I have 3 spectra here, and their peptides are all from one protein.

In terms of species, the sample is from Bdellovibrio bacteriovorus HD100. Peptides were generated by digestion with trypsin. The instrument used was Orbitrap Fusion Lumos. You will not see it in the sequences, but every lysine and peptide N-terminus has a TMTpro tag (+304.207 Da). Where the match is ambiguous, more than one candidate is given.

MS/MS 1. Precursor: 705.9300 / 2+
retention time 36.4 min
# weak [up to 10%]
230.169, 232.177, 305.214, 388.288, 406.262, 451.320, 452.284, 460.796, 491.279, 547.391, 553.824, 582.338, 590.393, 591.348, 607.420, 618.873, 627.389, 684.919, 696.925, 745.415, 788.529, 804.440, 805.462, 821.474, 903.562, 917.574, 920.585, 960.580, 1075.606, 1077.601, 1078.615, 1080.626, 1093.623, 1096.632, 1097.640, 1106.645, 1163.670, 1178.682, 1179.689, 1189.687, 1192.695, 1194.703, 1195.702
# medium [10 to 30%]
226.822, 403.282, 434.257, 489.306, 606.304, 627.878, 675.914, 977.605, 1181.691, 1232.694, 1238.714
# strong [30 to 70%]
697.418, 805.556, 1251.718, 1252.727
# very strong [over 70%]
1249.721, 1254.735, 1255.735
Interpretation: EGDVVKR (95%)
Peaks accounted for: 607.420 = y2, 805.556 = y4, 403.282 = y4²⁺, 920.585 = y5, 460.796 = y5²⁺, 977.605 = y6, 489.306 = y6²⁺, 434.257 = b1, 491.279 = b2, 606.304 = b3, 804.440 = b5, 618.873 = b6²⁺, 590.393 = y2-NH3, 788.529 = y4-NH3, 903.562 = y5-NH3, 452.284 = y5-NH3²⁺, 960.580 = y6-NH3, 406.262 = a1, 696.925 = p-H2O²⁺, 697.418 = p-NH3²⁺, 305.214 = intact tag

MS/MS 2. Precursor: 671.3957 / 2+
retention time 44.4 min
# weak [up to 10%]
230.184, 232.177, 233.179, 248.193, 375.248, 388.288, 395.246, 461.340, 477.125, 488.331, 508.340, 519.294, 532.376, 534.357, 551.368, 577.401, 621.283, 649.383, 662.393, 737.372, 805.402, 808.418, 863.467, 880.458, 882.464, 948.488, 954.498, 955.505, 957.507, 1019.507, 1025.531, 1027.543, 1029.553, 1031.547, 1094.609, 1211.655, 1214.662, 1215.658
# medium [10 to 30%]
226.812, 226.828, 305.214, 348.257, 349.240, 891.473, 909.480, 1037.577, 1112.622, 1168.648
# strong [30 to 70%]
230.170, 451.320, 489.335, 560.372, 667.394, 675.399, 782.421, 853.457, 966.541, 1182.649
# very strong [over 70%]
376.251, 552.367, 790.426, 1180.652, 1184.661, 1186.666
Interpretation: AIADDTK (99%)
Peaks accounted for: 451.320 = y1, 552.367 = y2, 667.394 = y3, 782.421 = y4, 853.457 = y5, 966.541 = y6, 376.251 = b1, 489.335 = b2, 560.372 = b3, 675.399 = b4, 790.426 = b5, 891.473 = b6, 534.357 = y2-H2O, 649.383 = y3-H2O, 348.257 = a1, 461.340 = a2, 532.376 = a3, 662.393 = p-H2O²⁺, 305.214 = intact tag

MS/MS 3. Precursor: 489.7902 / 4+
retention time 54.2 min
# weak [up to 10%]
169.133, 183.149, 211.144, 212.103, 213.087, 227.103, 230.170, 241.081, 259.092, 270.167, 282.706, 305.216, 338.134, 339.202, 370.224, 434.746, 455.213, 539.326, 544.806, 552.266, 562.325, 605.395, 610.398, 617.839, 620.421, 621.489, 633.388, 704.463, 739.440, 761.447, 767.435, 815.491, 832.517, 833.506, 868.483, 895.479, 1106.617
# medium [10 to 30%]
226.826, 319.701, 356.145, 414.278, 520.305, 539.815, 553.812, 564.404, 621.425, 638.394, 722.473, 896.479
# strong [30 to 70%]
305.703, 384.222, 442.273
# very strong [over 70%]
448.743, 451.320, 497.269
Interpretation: HPVEEPLQTGIK (99%)
Peaks accounted for: 451.320 = y1, 564.404 = y2, 282.706 = y2²⁺, 621.425 = y3, 722.473 = y4, 442.273 = b1, 539.326 = b2, 270.167 = b2²⁺, 638.394 = b3, 319.701 = b3²⁺, 767.435 = b4, 384.222 = b4²⁺, 896.479 = b5, 448.743 = b5²⁺, 497.269 = b6²⁺, 1106.617 = b7, 553.812 = b7²⁺, 617.839 = b8²⁺, 704.463 = y4-H2O, 832.517 = y5-H2O, 833.506 = y5-NH3, 544.806 = b7-H2O²⁺, 414.278 = a1, 610.398 = a3, 739.440 = a4, 868.483 = a5, 183.149 = int. PL-CO, 211.144 = int. PL, 227.103 = int. EP, 241.081 = int. EE-H2O, 259.092 = int. EE, 338.134 = int. EEP-H2O, 339.202 = int. PLQ, 356.145 = int. EEP, 455.213 = int. PVEE, 552.266 = int. PVEEP, 305.216 = intact tag

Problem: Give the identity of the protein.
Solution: ATP synthase subunit alpha (atpA, Q6MGM5).

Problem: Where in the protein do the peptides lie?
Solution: EGDVVKR (86-92), HPVEEPLQTGIK (142-153), AIADDTK (482-488).

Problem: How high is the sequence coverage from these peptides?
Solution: 5% coverage, from 26 of 507 residues.